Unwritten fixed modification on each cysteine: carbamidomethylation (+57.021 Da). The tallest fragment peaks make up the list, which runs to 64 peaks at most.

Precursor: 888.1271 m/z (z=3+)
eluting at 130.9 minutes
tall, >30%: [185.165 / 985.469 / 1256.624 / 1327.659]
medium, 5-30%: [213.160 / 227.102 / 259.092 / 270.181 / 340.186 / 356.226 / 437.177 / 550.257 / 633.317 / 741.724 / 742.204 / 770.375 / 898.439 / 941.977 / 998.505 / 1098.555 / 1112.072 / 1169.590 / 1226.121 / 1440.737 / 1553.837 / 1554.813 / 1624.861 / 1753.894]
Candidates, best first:
* VIGGGGPELEEALLASALSQHEELSR, probability 0.99
Cleavages seen: 15 of 25
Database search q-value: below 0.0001
Species: Chlamydomonas reinhardtii
Measured neutral mass: 2661.359 Da
Marked peaks:
185.165,a2
1327.659,y12
1256.624,y11
985.469,y8
1440.737,y13
1169.590,y10
1098.555,y9
213.160,b2
1553.837,y14
770.375,y6
941.977,y17^2
1624.861,y15
898.439,y7
1753.894,y16
633.317,y5
227.102,internal PE
259.092,internal EE
340.186,internal PEL
270.181,b3

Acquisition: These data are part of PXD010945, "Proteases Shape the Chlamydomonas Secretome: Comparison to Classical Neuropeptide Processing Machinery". In terms of species, the sample is from Chlamydomonas reinhardtii. The proteins underwent trypsin digestion. MS instrument: Orbitrap Fusion.